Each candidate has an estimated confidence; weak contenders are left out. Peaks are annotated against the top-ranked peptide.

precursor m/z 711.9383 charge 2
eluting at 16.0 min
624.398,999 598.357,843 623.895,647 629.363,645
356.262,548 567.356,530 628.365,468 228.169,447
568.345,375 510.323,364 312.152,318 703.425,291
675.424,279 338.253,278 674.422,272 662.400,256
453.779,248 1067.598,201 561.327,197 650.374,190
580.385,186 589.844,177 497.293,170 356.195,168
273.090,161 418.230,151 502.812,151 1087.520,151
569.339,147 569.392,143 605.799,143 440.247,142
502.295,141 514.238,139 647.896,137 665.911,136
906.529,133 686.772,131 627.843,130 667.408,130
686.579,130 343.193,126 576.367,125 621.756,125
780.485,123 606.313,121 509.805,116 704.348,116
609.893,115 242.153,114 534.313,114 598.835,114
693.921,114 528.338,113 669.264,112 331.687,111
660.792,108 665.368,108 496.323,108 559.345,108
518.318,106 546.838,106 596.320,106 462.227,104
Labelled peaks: y11^2 at 598.36; b11^2 at 623.90; b3 at 356.26; b10^2 at 567.36; y6 at 628.37; b2 at 228.17; b5 at 568.35; internal-PDV at 312.15; prec-NH3^2 at 703.43; b3-H2O at 338.25; b12^2 at 674.42; y12^2 at 662.40; y10 at 1067.60; y11-NH3^2 at 589.84; y4 at 418.23; internal-KPDV at 440.25; b12-NH3^2 at 665.91; b6 at 667.41; y10^2 at 534.31
Possible peptides:
  VKKPDVKPIQITG - almost certain
Chemical formula: C65H115N17O18; Calculated mass: 1421.8606 Da; Mass error: +1.0 ppm; Intensity explained: 45%; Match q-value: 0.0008; Precursor neutral mass: 1421.862 Da; Termini: one end was not made by the enzyme

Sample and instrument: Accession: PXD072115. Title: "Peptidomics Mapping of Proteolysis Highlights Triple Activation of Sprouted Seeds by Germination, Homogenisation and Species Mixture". Endogenous peptides loaded on EvoTips; EvoSep One 30 samples-per-day method on a C18 Endurance column (15 cm), 44 min gradient; timsTOF Pro positive mode with TIMS and PASEF data-dependent acquisition, m/z 100-1700. Instrument used: timsTOF Pro.